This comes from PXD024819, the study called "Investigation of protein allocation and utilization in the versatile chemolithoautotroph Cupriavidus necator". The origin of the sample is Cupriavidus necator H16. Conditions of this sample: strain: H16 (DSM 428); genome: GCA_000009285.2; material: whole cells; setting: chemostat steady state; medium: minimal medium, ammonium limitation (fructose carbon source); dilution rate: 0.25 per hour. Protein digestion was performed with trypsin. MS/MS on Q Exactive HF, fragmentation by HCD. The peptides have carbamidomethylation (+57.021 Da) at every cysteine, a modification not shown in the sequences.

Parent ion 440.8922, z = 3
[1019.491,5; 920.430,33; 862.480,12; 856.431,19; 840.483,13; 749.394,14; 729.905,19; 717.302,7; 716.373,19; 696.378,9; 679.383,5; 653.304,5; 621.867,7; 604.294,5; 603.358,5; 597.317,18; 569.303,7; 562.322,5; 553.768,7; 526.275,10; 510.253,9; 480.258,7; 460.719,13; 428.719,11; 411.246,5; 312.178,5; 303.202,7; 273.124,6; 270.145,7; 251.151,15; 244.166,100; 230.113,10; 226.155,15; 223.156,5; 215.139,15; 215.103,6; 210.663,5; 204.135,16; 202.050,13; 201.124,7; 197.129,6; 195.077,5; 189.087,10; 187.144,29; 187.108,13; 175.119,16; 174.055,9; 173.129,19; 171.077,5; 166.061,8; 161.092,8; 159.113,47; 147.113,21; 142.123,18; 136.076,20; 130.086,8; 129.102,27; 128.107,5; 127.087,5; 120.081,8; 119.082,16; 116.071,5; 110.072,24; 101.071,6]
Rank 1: ITSVGM[+15.9949]FEHVGK (confidence 99%)
Molecular formula: C58H93N15O18S
Monoisotopic mass: 1319.6544 Da
Intensity explained: 36%
Bond coverage: 9 of 11
Protein: Class I SAM-dependent methyltransferase (H16_A2803, Q0K7Y9)
Neutral mass: 1319.655 Da
Order taken from the database: G5-M6, E8-H9
Peak annotations: y1 = 147.113 | y2 = 204.135 | y3 = 303.202 | y5 = 569.303 | y6 = 716.373 | y8 = 920.430 | y8^2 = 460.719 | y9 = 1019.491 | y9^2 = 510.253 | y10^2 = 553.768 | y11^2 = 604.294 | b2 = 215.139 | y1-H2O = 129.102 | y1-NH3 = 130.086 | y2-NH3 = 187.108 | y8-CH4SO = 856.431 | y8-CH4SO^2 = 428.719 | b2-H2O = 197.129 | a2 = 187.144 | imm H = 110.072 | imm F = 120.081
Likely co-fragmented peptide: TQIHPTALVDPK (3+, m/z 440.58): b2 = 230.113 | y2 = 244.166 | b4 = 480.258 | b7 = 749.394 | y8 = 840.483 | b8 = 862.480